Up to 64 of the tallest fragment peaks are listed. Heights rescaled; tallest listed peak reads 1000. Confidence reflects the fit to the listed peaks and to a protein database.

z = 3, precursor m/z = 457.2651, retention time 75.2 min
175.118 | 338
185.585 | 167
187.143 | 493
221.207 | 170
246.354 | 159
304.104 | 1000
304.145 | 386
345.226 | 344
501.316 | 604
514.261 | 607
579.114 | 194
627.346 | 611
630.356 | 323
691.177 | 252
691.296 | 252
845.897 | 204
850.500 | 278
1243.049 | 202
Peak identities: 175.12 is y1 +R; 345.23 is y3 +GL; 501.32 is y5 +GV; 630.36 is y6 +E; 514.26 is b4; 627.35 is b5 +I
Peptide matches: {"RLEDILEGVGLR": "99%"}
Modified residues: none
Elemental formula: C59H104N18O19
Calculated monoisotopic mass: 1368.7725 Da
Mass error: +0.7 ppm
Bond coverage: 6 of 11
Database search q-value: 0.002
Protein match: Haloacid dehalogenase-like hydrolase domain-containing protein 3 (HDHD3, Q5E9D6)
Protein's organism: Bos taurus
Residues whose order the peaks leave open: R1-D4, G8-V9, G10-L11

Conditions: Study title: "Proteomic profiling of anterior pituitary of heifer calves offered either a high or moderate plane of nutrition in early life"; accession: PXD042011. The sample was taken from Bos taurus. Digested with trypsin. Fragmentation was carried out by HCD, with Q Exactive HF as the instrument.